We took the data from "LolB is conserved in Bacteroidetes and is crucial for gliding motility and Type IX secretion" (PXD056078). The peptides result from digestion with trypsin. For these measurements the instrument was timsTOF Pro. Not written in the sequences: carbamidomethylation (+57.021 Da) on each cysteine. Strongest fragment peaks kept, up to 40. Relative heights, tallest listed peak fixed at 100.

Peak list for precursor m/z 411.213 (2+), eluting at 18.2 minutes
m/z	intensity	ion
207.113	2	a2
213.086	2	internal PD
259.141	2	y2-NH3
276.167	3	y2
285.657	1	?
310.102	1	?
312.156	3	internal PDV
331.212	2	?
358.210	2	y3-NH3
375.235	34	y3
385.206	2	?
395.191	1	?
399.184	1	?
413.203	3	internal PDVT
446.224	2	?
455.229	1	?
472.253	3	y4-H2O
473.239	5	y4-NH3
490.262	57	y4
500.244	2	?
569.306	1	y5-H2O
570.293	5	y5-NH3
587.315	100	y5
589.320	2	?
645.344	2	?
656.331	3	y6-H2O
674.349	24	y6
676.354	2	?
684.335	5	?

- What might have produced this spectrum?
  * FSPDVTR (99%)

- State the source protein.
  Amino acid dehydrogenase (BKM63_03625, A0A1J7BXF1), residues 170 to 176 (not unique: other genes encoding it, 1).

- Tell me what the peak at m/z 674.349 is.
  The ion y6 gives the peak at m/z 674.349; it corresponds to the last 6 residues (SPDVTR), charge 1+.